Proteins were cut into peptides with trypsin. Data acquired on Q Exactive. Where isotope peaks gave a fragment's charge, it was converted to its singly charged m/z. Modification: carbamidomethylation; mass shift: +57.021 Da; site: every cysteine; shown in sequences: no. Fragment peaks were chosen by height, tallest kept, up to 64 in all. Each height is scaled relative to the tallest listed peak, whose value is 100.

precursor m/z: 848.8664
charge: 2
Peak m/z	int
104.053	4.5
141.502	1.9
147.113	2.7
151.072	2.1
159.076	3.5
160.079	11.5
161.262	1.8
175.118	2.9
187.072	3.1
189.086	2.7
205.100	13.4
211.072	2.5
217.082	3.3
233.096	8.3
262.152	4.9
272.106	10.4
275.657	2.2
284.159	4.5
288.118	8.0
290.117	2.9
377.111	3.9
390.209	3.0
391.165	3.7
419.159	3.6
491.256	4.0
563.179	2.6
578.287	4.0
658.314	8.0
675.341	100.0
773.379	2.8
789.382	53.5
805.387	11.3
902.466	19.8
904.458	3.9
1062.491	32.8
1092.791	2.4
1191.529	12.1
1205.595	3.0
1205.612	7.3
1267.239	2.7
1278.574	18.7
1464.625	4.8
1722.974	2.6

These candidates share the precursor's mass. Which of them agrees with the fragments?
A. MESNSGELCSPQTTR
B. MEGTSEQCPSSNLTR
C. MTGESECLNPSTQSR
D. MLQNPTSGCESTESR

C, namely MTGESECLNPSTQSR. Match counts for b and y ions: 1 for A, 5 for B, 15 for C and 2 for D.

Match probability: 99%
Ions assigned:
- 175.118: y1
- 262.152: y2
- 390.209: y3
- 491.256: y4
- 578.287: y5
- 675.341: y6
- 789.382: y7
- 902.466: y8
- 1062.491: y9
- 1191.529: y10
- 1278.574: y11
- 1464.625: y13
- 233.096: b2
- 290.117: b3
- 419.159: b4
- 658.314: y6-NH3
- 272.106: b3-H2O
- 205.100: a2
- 391.165: a4
- 159.076: int(TG)
- 187.072: int(GE)
- 189.086: int(ST)
- 217.082: int(ES)
- 288.118: int(TGE)
- 377.111: int(SEC)
- 104.053: Imm-M